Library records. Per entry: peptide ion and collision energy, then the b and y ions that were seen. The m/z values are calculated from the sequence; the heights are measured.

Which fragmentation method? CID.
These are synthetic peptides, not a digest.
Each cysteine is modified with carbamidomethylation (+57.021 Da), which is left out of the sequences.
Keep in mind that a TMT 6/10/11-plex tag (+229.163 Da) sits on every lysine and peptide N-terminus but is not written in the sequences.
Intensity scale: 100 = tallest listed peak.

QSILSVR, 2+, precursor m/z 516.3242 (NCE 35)
175.12 (58) [y1]
274.19 (8) [y2]
358.23 (43) [b1]
361.22 (11) [y3]
445.26 (30) [b2]
474.30 (15) [y4]
558.34 (65) [b3]
587.39 (13) [y5]
671.43 (100) [b4]
674.42 (87) [y6]
758.46 (95) [b5]
857.53 (42) [b6]

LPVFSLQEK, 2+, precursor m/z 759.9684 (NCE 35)
343.25 (34) [b1]
376.28 (10) [y1]
440.31 (2) [b2]
490.78 (2) [y6++]
505.32 (9) [y2]
539.38 (7) [b3]
540.32 (2) [y7++]
588.84 (16) [y8++]
633.38 (12) [y3]
686.44 (8) [b4]
773.48 (4) [b5]
833.49 (14) [y5]
886.56 (4) [b6]
980.56 (17) [y6]
1014.62 (3) [b7]
1079.63 (3) [y7]
1143.66 (7) [b8]
1176.68 (100) [y8]

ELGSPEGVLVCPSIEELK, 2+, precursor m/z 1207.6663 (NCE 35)
359.21 (8) [b1]
376.28 (12) [y1]
472.30 (13) [b2]
489.36 (18) [y2]
529.32 (17) [b3]
616.35 (45) [b4]
618.40 (21) [y3]
713.40 (2) [b5]
747.45 (19) [y4]
842.45 (38) [b6]
860.53 (8) [y5]
899.47 (36) [b7]
947.56 (18) [y6]
972.02 (6) [y16++]
998.54 (73) [b8]
1028.56 (2) [y17++]
1044.61 (100) [y7]
1111.62 (76) [b9]
1210.69 (13) [b10]
1303.71 (40) [y9]
1370.72 (39) [b11]
1416.80 (60) [y10]
1515.87 (7) [y11]
1554.80 (4) [b13]
1572.89 (32) [y12]
1667.89 (4) [b14]
1701.93 (3) [y13]
1796.93 (5) [b15]
1798.98 (38) [y14]
1886.01 (6) [y15]
1925.97 (8) [b16]
1943.04 (9) [y16]

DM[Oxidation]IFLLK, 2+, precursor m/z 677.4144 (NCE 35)
345.20 (66) [b1]
375.26 (6) [y4++]
376.28 (84) [y1]
489.36 (74) [y2]
492.23 (24) [b2]
602.44 (51) [y3]
605.32 (26) [b3]
749.51 (100) [y4]
752.39 (25) [b4]
862.60 (35) [y5]
865.47 (36) [b5]
978.55 (38) [b6]
1009.63 (19) [y6]

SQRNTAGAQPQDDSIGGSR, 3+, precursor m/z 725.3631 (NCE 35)
301.18 (2) [b3++]
317.20 (2) [b1]
319.17 (1) [y3]
358.21 (2) [b4++]
376.19 (7) [y4]
408.73 (3) [b5++]
444.25 (3) [b6++]
445.26 (2) [b2]
472.76 (10) [b7++]
489.28 (4) [y5]
508.28 (17) [b8++]
516.24 (30) [y10++]
572.31 (100) [b9++]
576.31 (70) [y6]
601.36 (2) [b3]
620.83 (3) [b10++]
679.82 (1) [y14++]
684.86 (11) [b11++]
691.34 (44) [y7]
715.40 (3) [b4]
742.38 (60) [b12++]
799.89 (93) [b13++]
806.36 (20) [y8]
816.45 (2) [b5]
843.41 (13) [b14++]
865.41 (2) [y17++]
887.49 (5) [b6]
899.95 (7) [b15++]
928.46 (7) [b16++]
929.44 (4) [y18++]
934.42 (6) [y9]
944.51 (5) [b7]
956.97 (6) [b17++]
1000.49 (10) [b18++]
1015.55 (15) [b8]
1031.48 (67) [y10]
1143.61 (26) [b9]
1159.53 (1) [y11]
1287.59 (2) [y13]
1358.63 (1) [y14]

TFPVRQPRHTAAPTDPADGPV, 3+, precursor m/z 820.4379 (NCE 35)
555.28 (20) [y6]
606.36 (1) [b8++]
760.94 (1) [b11++]
796.45 (2) [b12++]
895.50 (1) [b14++]
953.02 (100) [b15++]
1037.06 (2) [b17++]
1094.58 (4) [b18++]
1123.09 (4) [b19++]